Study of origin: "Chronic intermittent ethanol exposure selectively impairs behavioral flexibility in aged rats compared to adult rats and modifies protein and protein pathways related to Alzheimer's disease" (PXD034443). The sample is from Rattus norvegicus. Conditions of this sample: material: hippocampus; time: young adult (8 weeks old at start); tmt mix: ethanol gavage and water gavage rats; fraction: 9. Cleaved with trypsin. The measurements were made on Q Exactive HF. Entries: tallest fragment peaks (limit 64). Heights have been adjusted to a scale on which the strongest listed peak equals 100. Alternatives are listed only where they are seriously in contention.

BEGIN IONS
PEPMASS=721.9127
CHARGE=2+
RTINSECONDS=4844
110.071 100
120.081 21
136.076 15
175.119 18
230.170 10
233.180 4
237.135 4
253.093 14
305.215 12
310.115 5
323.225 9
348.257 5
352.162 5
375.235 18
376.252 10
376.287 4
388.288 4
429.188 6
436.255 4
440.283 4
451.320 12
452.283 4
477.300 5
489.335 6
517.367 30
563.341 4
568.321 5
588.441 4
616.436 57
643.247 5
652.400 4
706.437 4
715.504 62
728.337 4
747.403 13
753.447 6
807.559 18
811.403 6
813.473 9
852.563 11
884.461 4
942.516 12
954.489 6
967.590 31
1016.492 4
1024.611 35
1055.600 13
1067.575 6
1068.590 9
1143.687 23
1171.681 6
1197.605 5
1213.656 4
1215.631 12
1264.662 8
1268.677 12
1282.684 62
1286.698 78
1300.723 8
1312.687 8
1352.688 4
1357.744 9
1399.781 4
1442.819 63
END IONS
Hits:
* [+304.2071]-AIYTLSDLSR, probable
Mods: a TMTpro tag on the N-terminus
Mass error: +0.5 ppm
Intensity explained: 18%
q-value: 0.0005
Organism: Rattus norvegicus
Measured neutral mass: 1441.811 Da
Peaks accounted for: 136.076 Y immonium; 175.119 y1; 305.215 tag ion; 348.257 a1; 375.235 y3; 376.252 b1; 489.335 b2; 652.400 b3; 753.447 b4; 954.489 y8; 1067.575 y9; 1068.590 b7; 1442.819 precursor